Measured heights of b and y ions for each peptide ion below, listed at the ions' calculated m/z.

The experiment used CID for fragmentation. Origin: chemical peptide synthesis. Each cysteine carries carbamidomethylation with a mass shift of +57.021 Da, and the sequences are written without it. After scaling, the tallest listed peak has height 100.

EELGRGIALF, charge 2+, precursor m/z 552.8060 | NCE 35
(166.086 23) y1
(259.092 7) b2
(279.170 31) y2
(350.207 19) y3
(372.177 3) b3
(413.725 11) b8^2
(423.763 11) y8^2
(470.267 100) b9^2
(488.285 1) y9^2
(520.313 4) y5
(585.299 4) b5
(642.321 1) b6
(676.414 3) y6
(733.436 15) y7
(755.405 26) b7
(826.442 32) b8
(846.520 14) y8
(939.526 30) b9

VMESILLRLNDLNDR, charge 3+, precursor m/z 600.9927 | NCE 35
(202.598 5) y3^2
(231.116 6) b2
(360.159 2) b3
(404.189 1) y3
(471.776 5) b8^2
(508.268 10) y8^2
(517.273 3) y4
(528.318 2) b9^2
(560.275 5) b5
(564.810 15) y9^2
(585.339 3) b10^2
(621.352 19) y10^2
(632.300 3) y5
(642.853 2) b11^2
(673.359 2) b6
(677.894 8) y11^2
(721.410 22) y12^2
(746.343 3) y6
(786.443 100) b7
(851.451 12) y14^2
(859.427 3) y7

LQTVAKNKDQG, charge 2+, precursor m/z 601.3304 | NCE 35
(204.098 9) y2
(242.150 41) b2
(319.125 6) y3
(343.198 18) b3
(378.224 5) b7^2
(380.701 4) y7^2
(430.235 5) y8^2
(442.266 8) b4
(447.220 15) y4
(480.759 100) y9^2
(499.785 14) b9^2
(513.303 4) b5
(544.788 16) y10^2
(561.263 46) y5
(563.814 31) b10^2
(641.398 6) b6
(689.358 43) y6
(755.441 6) b7
(760.395 100) y7
(859.463 37) y8
(883.536 20) b8
(960.511 83) y9
(998.563 45) b9

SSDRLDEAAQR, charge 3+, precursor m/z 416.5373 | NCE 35
(175.071 19) b2
(187.611 5) y3^2
(223.603 10) b4^2
(280.145 2) b5^2
(287.651 3) y5^2
(290.098 1) b3
(303.178 23) y2
(337.659 17) b6^2
(345.164 5) y6^2
(374.215 72) y3
(402.180 28) b7^2
(437.699 26) b8^2
(445.252 41) y4
(446.199 13) b4
(473.217 11) b9^2
(479.757 6) y8^2
(537.270 100) y9^2
(559.283 7) b5
(574.294 15) y5
(580.786 12) y10^2
(674.310 11) b6
(689.321 3) y6
(803.353 10) b7
(874.390 3) b8

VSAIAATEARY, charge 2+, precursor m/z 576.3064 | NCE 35
(182.081 5) y1
(187.108 4) b2
(258.145 7) b3
(320.158 8) y5^2
(338.182 10) y2
(371.229 19) b4
(391.196 2) y7^2
(409.219 23) y3
(442.266 25) b5
(447.738 5) y8^2
(483.256 12) y9^2
(485.769 100) b10^2
(513.303 28) b6
(526.772 17) y10^2
(538.262 93) y4
(614.351 8) b7
(639.310 42) y5
(710.347 47) y6
(743.393 10) b8
(781.384 54) y7
(814.430 8) b9
(894.468 10) y8
(965.505 12) y9
(970.532 30) b10
(1052.537 2) y10

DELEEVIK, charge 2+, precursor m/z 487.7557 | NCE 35
(147.113 3) y1
(245.077 49) b2
(260.197 6) y2
(358.161 11) b3
(359.265 5) y3
(365.721 2) y6^2
(616.246 2) b5
(617.350 46) y5
(715.314 5) b6
(730.435 100) y6
(828.399 9) b7

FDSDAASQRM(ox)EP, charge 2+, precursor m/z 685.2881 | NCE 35
(263.103 7) b2
(350.135 5) b3
(453.211 3) y8^2
(465.162 9) b4
(536.199 15) b5
(548.250 21) y4
(554.240 14) y10^2
(563.235 2) b10^2
(607.236 28) b6
(611.754 2) y11^2
(676.308 27) y5
(694.268 2) b7
(763.340 100) y6
(822.326 8) b8
(834.377 61) y7
(905.415 26) y8
(1020.441 9) y9
(1107.474 10) y10

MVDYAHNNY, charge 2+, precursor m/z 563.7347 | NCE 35
(182.081 5) y1
(231.116 22) b2
(296.124 1) y2
(346.143 12) b3
(410.167 2) y3
(448.680 2) y7^2
(473.198 26) b8^2
(498.215 3) y8^2
(509.206 5) b4
(547.226 6) y4
(580.244 2) b5
(618.263 15) y5
(717.302 4) b6
(781.326 17) y6
(831.345 4) b7
(896.353 100) y7
(945.388 13) b8
(995.422 10) y8

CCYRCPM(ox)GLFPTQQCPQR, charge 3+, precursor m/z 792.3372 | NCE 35
(303.178 2) y2
(321.069 1) b2
(400.230 13) y3
(408.693 2) y6^2
(449.162 2) b6^2
(484.132 2) b3
(507.743 54) y8^2
(522.680 6) b7^2
(551.190 7) b8^2
(560.261 12) y4
(581.277 29) y9^2
(607.732 38) b9^2
(637.819 3) y10^2
(640.233 7) b4
(666.330 2) y11^2
(681.267 100) b10^2
(688.320 11) y5
(729.793 15) b11^2
(739.848 4) y12^2
(780.317 16) b12^2
(800.264 2) b5
(816.378 6) y6
(844.346 6) b13^2
(868.389 4) y14^2
(908.375 14) b14^2
(917.426 8) y7
(946.440 3) y15^2
(988.391 18) b15^2
(1014.479 81) y8
(1027.972 4) y16^2
(1036.917 1) b16^2
(1044.352 1) b7
(1100.946 2) b17^2
(1101.373 8) b8
(1107.987 1) y17^2
(1161.547 15) y9
(1214.457 8) b9
(1361.526 20) b10

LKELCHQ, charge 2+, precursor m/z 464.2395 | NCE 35
(147.076 10) y1
(242.186 32) b2
(242.660 5) b4^2
(279.129 1) y4^2
(284.135 18) y2
(371.229 23) b3
(391.205 9) b6^2
(407.697 34) y6^2
(444.166 30) y3
(484.313 6) b4
(557.250 22) y4
(644.344 10) b5
(686.293 100) y5
(781.403 39) b6
(814.388 3) y6

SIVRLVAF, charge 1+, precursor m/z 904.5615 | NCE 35
(300.192 5) b3
(336.192 2) y3
(449.276 2) y4
(456.293 71) b4
(569.377 19) b5
(605.377 15) y5
(668.445 34) b6
(704.445 19) y6
(739.482 100) b7
(817.529 2) y7

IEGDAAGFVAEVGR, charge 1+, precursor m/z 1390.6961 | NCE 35
(531.289 1) y5
(630.357 2) y6
(777.425 1) y7
(834.447 2) y8
(905.484 3) y9
(976.521 100) y10
(1091.548 2) y11
(1148.569 37) y12